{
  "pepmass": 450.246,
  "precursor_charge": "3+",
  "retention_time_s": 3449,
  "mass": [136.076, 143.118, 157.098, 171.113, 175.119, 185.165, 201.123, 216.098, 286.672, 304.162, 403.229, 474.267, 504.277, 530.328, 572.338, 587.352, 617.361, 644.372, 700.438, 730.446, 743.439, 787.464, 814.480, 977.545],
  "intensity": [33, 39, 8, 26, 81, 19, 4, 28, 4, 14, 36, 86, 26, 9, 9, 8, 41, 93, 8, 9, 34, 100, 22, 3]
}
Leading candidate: GVTNYAVGLAVQ(deam)R (0.99)
Calculated mass: 1347.7147 Da
Share of listed intensity explained: 70%
Cleavages seen: 10 of 12
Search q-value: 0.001
Measured neutral mass: 1347.716 Da
Fragment ions: 644.372: y6, 474.267: y4, 175.119: y1, 143.118: internal AV-CO, 403.229: y3, 743.439: y7, 136.076: immonium Y, 216.098: internal TN, 171.113: internal AV, 814.480: y8, 304.162: y2, 157.098: b2, 587.352: y5, 201.123: internal VT, 977.545: y9

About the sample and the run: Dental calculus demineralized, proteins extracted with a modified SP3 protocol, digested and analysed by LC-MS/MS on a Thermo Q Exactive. The protein sample was treated with trypsin for digestion. Data were collected on Q Exactive.